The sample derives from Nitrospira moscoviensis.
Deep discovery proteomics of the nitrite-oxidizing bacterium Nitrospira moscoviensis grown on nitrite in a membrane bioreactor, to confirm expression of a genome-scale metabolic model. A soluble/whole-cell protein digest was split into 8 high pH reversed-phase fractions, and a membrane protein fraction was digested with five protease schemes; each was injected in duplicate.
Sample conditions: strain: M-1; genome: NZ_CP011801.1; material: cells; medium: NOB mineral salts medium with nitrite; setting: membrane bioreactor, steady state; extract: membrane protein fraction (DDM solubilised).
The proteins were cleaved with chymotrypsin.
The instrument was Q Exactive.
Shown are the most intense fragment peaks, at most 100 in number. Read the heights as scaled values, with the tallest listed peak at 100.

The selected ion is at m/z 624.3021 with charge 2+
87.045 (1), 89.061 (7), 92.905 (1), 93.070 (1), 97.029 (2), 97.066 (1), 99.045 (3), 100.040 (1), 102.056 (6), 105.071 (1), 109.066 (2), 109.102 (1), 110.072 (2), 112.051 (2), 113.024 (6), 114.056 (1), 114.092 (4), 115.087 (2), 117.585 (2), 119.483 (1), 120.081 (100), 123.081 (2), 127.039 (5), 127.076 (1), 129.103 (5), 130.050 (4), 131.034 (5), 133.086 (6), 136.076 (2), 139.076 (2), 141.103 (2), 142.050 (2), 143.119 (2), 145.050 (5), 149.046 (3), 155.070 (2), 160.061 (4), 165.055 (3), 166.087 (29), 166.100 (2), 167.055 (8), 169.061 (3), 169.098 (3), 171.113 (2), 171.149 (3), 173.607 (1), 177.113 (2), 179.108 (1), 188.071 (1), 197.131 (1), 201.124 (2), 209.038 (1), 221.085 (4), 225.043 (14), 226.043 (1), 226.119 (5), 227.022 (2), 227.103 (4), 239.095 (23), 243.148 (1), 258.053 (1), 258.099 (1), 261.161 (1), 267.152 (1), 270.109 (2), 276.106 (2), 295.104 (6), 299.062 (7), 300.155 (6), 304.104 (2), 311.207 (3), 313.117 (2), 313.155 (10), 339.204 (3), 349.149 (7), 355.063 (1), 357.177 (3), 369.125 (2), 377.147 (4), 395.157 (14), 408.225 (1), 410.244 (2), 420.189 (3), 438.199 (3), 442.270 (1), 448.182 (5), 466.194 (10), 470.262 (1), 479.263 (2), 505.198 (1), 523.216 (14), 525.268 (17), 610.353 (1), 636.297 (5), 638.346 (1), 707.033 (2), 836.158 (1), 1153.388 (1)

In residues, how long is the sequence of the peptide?
The peptide is 12 residues long.

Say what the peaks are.
- y1 +F, 166.087
- y2 +F, 313.155
- b2 +(pyro)-QG, 169.061
- b4 +EP, 395.157
- b5 +A, 466.194
- b6 +G, 523.216
- b7 +L, 636.297
- b4-H2O, 377.147
- b5-H2O, 448.182
- a3, 270.109
- a5, 438.199
- int(PA-CO), 141.103
- int(GL-CO), 143.119
- int(PA), 169.098
- int(GL), 171.113
- int(PAG), 226.119
- int(EP), 227.103
- int(IF), 261.161
- int(LAD), 300.155
- int(PAGL), 339.204
- int(GLAD), 357.177
- int(PAGLAD), 525.268
- imm. E, 102.056
- imm. F, 120.081

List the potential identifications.
(pyro)-QGEPAGLADIFF
Estimated probability: 0.99
Competing matches: n/a

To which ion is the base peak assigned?
The signal at m/z 120.081 corresponds to imm. F, namely the immonium ion of phenylalanine.

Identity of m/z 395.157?
The signal at m/z 395.157 is annotated b4: the first 4 residues (QGEP), charge 1+.

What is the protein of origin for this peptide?
Peptidoglycan-associated lipoprotein (pal, A0A0K2GHI1), residues 121 to 132.